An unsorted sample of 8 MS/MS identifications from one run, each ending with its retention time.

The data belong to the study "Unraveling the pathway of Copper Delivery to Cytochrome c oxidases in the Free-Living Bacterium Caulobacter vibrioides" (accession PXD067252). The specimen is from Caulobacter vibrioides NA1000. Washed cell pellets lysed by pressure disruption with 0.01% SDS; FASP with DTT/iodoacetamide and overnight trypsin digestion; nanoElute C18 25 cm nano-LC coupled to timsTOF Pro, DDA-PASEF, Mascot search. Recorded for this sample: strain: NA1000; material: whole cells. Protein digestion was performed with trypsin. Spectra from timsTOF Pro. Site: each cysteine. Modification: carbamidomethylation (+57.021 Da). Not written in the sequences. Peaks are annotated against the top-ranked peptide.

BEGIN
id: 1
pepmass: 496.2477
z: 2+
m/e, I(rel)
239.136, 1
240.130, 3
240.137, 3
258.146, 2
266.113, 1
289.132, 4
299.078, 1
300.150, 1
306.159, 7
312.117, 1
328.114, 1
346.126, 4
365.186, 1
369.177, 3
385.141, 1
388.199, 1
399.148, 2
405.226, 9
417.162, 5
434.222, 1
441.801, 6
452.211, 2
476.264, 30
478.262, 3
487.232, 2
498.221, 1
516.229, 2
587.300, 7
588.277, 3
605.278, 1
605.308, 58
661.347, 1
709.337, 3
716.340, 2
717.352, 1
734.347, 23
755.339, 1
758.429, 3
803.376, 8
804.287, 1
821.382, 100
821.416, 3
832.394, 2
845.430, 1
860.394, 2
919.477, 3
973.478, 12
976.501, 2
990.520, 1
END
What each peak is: 306.159: y2+, 405.226: y3+, 476.264: y4+, 605.308: y5+, 734.347: y6+, 821.382: y7+, 258.146: b3+, 516.229: b5+, 289.132: y2-NH3+, 388.199: y3-NH3+, 587.300: y5-H2O+, 588.277: y5-NH3+, 716.340: y6-H2O+, 803.376: y7-H2O+, 240.137: b3-H2O+, 369.177: b4-H2O+, 498.221: b5-H2O+, 328.114: internal SEE-H2O, 346.126: internal SEE, 417.162: internal SEEA
Best candidate: GISEEAVMR
ID confidence: 99%
Next best: none
Recorded at 24.5 min

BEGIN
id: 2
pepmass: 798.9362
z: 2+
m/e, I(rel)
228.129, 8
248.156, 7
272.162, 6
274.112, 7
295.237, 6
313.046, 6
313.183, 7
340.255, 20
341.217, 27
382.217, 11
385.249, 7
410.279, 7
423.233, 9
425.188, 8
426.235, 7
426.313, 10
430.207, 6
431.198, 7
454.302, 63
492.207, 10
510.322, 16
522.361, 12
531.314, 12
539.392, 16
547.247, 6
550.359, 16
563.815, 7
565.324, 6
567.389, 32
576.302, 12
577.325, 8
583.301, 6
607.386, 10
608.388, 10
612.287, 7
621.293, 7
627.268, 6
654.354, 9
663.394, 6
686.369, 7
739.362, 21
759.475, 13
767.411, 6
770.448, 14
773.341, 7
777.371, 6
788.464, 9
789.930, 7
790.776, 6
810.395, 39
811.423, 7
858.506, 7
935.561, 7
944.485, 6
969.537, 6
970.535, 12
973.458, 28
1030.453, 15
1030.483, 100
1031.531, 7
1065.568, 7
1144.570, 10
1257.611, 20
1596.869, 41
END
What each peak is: 248.156: y2+, 576.302: y5+, 739.362: y6+, 810.395: y7+, 973.458: y8+, 1030.483: y9+, 1257.611: y11+, 340.255: b3+, 454.302: b4+, 567.389: b5+, 858.506: b8+, 550.359: b5-NH3+, 607.386: b6-NH3+, 770.448: b7-NH3+, 539.392: a5+, 789.930: prec-H2O++, 1596.869: prec+, 341.217: internal LLN, 492.207: internal AYEQ
Best candidate: LLLNLGYAYEQATK
ID confidence: 99%
Next best: none
Recorded at 41.7 min

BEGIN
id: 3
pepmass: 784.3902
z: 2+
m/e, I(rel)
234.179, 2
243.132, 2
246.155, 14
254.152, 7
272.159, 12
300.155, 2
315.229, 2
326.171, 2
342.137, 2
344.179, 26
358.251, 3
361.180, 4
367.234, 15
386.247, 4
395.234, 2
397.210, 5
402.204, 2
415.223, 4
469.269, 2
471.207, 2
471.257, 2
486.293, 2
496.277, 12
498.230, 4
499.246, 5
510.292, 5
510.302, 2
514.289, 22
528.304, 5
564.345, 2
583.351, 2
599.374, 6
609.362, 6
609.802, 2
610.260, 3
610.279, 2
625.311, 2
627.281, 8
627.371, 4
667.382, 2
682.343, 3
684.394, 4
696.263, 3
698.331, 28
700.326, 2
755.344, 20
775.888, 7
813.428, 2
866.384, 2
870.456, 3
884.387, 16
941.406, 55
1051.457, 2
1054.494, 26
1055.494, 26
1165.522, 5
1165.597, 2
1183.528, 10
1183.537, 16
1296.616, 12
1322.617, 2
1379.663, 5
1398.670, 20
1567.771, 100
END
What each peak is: 246.155: y2+, 361.180: y3+, 627.281: y5+, 698.331: y6+, 755.344: y7+, 884.387: y8+, 941.406: y9+, 471.207: y9++, 1054.494: y10+, 1183.537: y11+, 1296.616: y12+, 272.159: b3+, 514.289: b5+, 627.371: b6+, 684.394: b7+, 813.428: b8+, 870.456: b9+, 1322.617: b13+, 610.260: y5-NH3+, 866.384: y8-H2O+, 1165.522: y11-H2O+, 1379.663: y13-H2O+, 254.152: b3-H2O+, 367.234: b4-H2O+, 496.277: b5-H2O+, 609.362: b6-H2O+, 486.293: a5+, 599.374: a6+, 775.888: prec-NH3++, 1567.771: prec+, 243.132: internal IE, 300.155: internal ELG, 326.171: internal TIE-H2O, 344.179: internal TIE, 1055.494: y10+ iso1
Best candidate: AVTIELGEGAEHDAR
ID confidence: 99%
Next best: none
Recorded at 27.9 min

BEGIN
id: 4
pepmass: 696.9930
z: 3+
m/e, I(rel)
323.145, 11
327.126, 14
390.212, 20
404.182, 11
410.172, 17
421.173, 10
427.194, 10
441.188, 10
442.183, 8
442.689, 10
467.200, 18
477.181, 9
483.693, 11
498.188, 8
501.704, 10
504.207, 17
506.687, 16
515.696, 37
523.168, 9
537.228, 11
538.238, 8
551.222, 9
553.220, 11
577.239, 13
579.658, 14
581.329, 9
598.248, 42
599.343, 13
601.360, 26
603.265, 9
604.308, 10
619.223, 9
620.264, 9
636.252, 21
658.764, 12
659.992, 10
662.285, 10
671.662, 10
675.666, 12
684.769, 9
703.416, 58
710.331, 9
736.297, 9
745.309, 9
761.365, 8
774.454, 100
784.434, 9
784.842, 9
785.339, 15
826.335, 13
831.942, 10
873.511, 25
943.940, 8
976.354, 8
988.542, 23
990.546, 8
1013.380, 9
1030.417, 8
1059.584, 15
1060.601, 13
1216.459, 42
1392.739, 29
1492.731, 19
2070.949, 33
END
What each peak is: 390.212: y3+, 703.416: y6+, 774.454: y7+, 873.511: y8+, 988.542: y9+, 1059.584: y10+, 410.172: b4+, 467.200: b5+, 598.248: b6+, 826.335: b8+, 442.183: b9++, 515.696: b10++, 551.222: b11++, 1216.459: b12+, 1013.380: b10-NH3+, 506.687: b10-H2O++, 684.769: b14-H2O++, 784.842: b16-H2O++, 785.339: b16-NH3++, 675.666: prec-CH4SO+++, 323.145: internal GHQ, 619.223: internal PMGM[Oxidation]AD
Best candidate: SGHQGMPMGM[Oxidation]ADVATVLWGK
ID confidence: 98%
Next best: none
Recorded at 38.9 min

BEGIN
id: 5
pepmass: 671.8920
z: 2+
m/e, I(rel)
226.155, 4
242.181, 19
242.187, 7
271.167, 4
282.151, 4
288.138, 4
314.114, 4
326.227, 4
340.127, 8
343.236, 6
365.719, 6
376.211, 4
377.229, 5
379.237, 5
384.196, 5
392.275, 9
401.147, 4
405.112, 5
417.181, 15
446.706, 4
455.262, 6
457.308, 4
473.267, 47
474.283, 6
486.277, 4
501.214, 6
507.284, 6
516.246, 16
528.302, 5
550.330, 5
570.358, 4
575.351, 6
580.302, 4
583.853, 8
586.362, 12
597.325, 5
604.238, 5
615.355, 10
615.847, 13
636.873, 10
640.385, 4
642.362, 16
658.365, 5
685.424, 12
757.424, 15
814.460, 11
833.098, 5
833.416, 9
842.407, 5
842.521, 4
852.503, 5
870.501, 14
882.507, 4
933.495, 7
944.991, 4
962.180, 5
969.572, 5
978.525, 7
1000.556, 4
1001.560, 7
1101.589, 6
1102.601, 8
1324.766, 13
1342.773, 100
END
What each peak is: 473.267: y5+, 586.362: y6+, 685.424: y7+, 814.460: y8+, 1000.556: y9+, 1101.589: y10+, 615.355: y11++, 242.187: b2+, 343.236: b3+, 658.365: b5+, 757.424: b6+, 870.501: b7+, 583.853: b10++, 455.262: y5-H2O+, 852.503: b7-H2O+, 842.521: a7+, 1342.773: prec+, 417.181: internal TWE, 516.246: internal TWEV
Best candidate: LKTWEVLPKASA
ID confidence: 99%
Next best: none
Recorded at 33.2 min

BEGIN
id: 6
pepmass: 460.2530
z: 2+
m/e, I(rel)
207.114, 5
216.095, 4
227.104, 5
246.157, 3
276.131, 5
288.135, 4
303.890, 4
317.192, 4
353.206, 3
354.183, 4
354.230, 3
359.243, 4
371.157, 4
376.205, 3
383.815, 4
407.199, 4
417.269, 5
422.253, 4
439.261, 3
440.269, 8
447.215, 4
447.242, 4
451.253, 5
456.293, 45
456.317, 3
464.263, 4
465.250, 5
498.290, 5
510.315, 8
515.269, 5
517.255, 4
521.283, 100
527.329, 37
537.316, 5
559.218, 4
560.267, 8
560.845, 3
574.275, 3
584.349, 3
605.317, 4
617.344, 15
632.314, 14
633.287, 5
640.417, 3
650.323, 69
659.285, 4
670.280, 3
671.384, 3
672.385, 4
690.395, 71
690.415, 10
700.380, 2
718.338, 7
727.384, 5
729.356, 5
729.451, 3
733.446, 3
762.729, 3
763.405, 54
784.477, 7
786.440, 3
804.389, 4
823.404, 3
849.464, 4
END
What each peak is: 246.157: y2+, 317.192: y3+, 464.263: y4+, 521.283: y5+, 650.323: y6+, 763.405: y7+, 447.242: y4-NH3+, 632.314: y6-H2O+, 633.287: y6-NH3+, 727.384: b8-H2O+, 451.253: prec-H2O++, 276.131: internal GFA
Best candidate: GVLEGFAAR
ID confidence: 99%
Next best: none
Recorded at 32.2 min

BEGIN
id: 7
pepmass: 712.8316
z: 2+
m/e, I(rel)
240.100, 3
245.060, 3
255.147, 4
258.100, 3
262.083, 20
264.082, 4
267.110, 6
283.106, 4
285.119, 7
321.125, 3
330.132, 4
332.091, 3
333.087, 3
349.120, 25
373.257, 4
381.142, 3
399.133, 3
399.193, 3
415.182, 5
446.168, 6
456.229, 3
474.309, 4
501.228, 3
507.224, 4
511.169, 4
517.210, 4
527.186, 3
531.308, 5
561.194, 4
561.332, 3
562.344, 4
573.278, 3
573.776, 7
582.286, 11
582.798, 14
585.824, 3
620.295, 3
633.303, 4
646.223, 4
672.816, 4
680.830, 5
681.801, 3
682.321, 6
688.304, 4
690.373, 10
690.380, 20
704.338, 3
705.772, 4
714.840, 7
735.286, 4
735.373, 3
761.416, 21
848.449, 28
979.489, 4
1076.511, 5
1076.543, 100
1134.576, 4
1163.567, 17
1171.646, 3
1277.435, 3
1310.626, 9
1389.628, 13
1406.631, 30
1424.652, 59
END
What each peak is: 373.257: y3+, 474.309: y4+, 561.332: y5+, 690.380: y6+, 761.416: y7+, 848.449: y8+, 979.489: y9+, 1076.543: y10+, 1163.567: y11+, 582.286: y11++, 1310.626: y12+, 262.083: b2+, 349.120: b3+, 446.168: b4+, 735.286: b7+, 573.278: y11-H2O++, 573.776: y11-NH3++, 245.060: b2-NH3+, 285.119: b3-CH4SO+, 332.091: b3-NH3+, 646.223: b6-H2O+, 321.125: a3+, 680.830: prec-CH4SO++, 1424.652: prec+
Best candidate: NM[Oxidation]SPMSAESTVVR
ID confidence: 99%
Next best: none
Recorded at 25.1 min

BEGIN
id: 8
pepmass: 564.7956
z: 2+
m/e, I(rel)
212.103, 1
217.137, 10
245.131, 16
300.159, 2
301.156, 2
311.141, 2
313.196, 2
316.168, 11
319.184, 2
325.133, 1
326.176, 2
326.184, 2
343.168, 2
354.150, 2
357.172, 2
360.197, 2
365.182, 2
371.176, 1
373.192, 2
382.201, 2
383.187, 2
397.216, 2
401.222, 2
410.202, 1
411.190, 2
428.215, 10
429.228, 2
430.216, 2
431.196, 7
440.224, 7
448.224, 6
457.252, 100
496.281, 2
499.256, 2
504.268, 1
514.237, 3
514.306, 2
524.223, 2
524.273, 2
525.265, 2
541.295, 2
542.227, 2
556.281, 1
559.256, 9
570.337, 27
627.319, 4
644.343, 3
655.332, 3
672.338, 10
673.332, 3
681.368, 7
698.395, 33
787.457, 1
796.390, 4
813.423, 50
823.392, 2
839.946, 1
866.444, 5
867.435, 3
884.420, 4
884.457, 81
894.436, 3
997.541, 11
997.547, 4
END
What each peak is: 360.197: y3+, 457.252: y4+, 570.337: y5+, 698.395: y6+, 813.423: y7+, 884.457: y8+, 997.541: y9+, 245.131: b2+, 316.168: b3+, 431.196: b4+, 559.256: b5+, 672.338: b6+, 343.168: y3-NH3+, 440.224: y4-NH3+, 681.368: y6-NH3+, 796.390: y7-NH3+, 866.444: y8-H2O+, 867.435: y8-NH3+, 542.227: b5-NH3+, 217.137: a2+, 644.343: a6+, 556.281: prec-NH3++, 212.103: internal PN, 428.215: internal LADQ
Best candidate: MLADQIPNAR
ID confidence: 99%
Next best: none
Recorded at 27.8 min